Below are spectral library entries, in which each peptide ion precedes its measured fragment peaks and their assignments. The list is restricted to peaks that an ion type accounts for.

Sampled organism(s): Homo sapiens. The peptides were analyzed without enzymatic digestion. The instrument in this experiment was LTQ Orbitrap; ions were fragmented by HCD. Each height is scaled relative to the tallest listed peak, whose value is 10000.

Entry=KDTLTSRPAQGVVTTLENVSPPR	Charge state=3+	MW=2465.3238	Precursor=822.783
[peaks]
171.076[1353] (internal TS-18)
173.091[6079] (b3^2)
175.118[1287] (y1)
185.091[1509] (internal SP)
189.086[1168] (internal TS)
201.122[1088] (internal VT)
215.138[1150] (internal TL)
226.118[2883] (b2-18)
227.102[1049] (b2-17)
244.128[3263] (b2)
284.159[1060] (internal VSP)
352.197[3460] (y3-17)
369.223[5289] (y3)
456.255[5230] (y4)
555.323[2213] (y5)
569.795[1081] (b11-17^2)
578.307[3649] (b11^2)
619.333[1158] (b12-17^2)
627.841[5598] (b12^2)
669.366[7636] (y6)
677.378[2256] (b13^2)
718.896[1759] (b14-18^2)
727.900[997] (b14^2)
769.419[2739] (b15-18^2)
798.408[8955] (y7)
802.443[1140] (b7)
911.492[6261] (y8)
954.517[2031] (y18^2)
1005.041[6120] (y19^2)
1012.539[6289] (y9)
1061.584[2808] (y20^2)
1112.103[7560] (y21^2)
1113.590[10000] (y10)
1155.605[1655] (b11)
1161.114[2229] (y22-17^2)
1169.618[8316] (y22^2)
1212.655[6089] (y11)
1226.681[1558] (a12)
1254.677[2069] (b12)
1325.753[1180] (a13)
1353.740[1270] (b13)
1368.747[1027] (y13)
1664.891[1045] (y16)
Confidence in the match: 99%

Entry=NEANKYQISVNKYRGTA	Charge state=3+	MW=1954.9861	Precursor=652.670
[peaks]
136.075[3059] (imm(Y))
173.092[924] (y2-18)
216.097[4971] (a2)
226.081[2173] (b2-18)
243.144[1421] (internal NK)
244.092[5649] (b2)
292.128[1460] (internal YQ)
315.129[1770] (b3)
404.224[888] (y4)
405.214[1648] (y7^2)
454.751[898] (y8^2)
498.266[1602] (y9^2)
567.287[4873] (y5)
646.995[1548] (precursor-17^3)
695.381[2849] (y6)
700.365[2474] (y12^2)
764.417[1462] (y13^2)
792.400[1202] (y7-17)
809.424[10000] (y7)
812.922[965] (y14-17^2)
821.440[1974] (y14^2)
856.955[4348] (y15^2)
908.494[3394] (y8)
978.498[1003] (y9-17)
995.524[9150] (y9)
1108.609[3081] (y10)
1236.665[2463] (y11)
1399.725[1191] (y12)
1400.734[1245] (y12 M+1)
Confidence in the match: 99%

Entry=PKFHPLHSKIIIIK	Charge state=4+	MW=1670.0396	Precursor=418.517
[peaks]
110.071[4490] (imm(H))
120.080[2861] (imm(F))
129.102[10000] (y1-18)
130.086[2534] (y1-17)
147.112[2891] (y1)
226.154[823] (b2)
255.644[656] (b4^2)
260.196[2065] (y2)
373.280[1340] (y3)
482.286[782] (a4)
486.364[1051] (y4)
510.280[1076] (b4)
536.805[922] (b9^2)
584.838[1042] (b10-17^2)
Confidence in the match: 99%